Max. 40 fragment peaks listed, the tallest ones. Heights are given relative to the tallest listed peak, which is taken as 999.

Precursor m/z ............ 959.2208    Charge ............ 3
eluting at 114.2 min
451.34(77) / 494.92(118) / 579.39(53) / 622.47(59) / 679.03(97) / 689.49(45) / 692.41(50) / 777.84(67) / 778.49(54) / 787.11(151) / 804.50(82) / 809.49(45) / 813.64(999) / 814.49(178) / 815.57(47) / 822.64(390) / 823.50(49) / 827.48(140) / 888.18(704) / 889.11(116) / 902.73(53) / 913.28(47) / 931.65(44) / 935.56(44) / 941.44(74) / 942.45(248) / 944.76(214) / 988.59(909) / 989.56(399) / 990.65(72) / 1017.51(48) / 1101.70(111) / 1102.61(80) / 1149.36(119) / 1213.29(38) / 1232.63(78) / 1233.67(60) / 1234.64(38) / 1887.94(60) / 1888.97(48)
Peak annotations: y1 +K(tmtpro) = 451.34 | y2 +Q = 579.39 | y3 +L = 692.41 | y6 +PAQ = 988.59 | y6^2 = 494.92 | y7 +L = 1101.70 | y8 +M = 1232.63 | b9^2 = 622.47 | b10^2 +L = 679.03 | b12^2 +DT = 787.11 | b13^2 +A = 822.64 | b14^2 +M = 888.18 | b15 +L = 1887.94 | b19^2 = 1149.36 | b20^2 +Q = 1213.29 | b12-18^2 = 777.84 | b13-18^2 = 813.64 | b15-18^2 = 935.56 | b15^2 or b6 = 944.76 | y6 M+1 = 989.56 | y7 M+1 = 1102.61 | y8 M+1 = 1233.67 | b15 M+1 = 1888.97
Sequences that fit:
1. (tmtpro)-NLVALEEGLLDTAMLPAQLQK(tmtpro): high, 90%
PTMs: a TMTpro tag on the N-terminus and a TMTpro tag on K21; Formula: C116[13C]14H221N27[15N]4O38S; Share of listed intensity explained: 78%; Cleavages seen: 9 of 20; Neutral mass: 2874.641 Da

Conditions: The sample is from Homo sapiens. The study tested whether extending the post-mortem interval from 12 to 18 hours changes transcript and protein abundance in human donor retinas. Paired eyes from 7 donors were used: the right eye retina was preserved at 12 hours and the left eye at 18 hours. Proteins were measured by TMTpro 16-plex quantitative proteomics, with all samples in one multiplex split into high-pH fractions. Recorded for this sample: material: retina (macular punch inferior to fovea); mixed in multiplex: post-mortem interval 12 h and 18 h, 7 donors; fraction: high pH fraction 30% acetonitrile. Proteins were proteolysed with trypsin. Acquisition: CID on Orbitrap Eclipse. Fragment masses are of low resolution, good to about 0.5 m/z.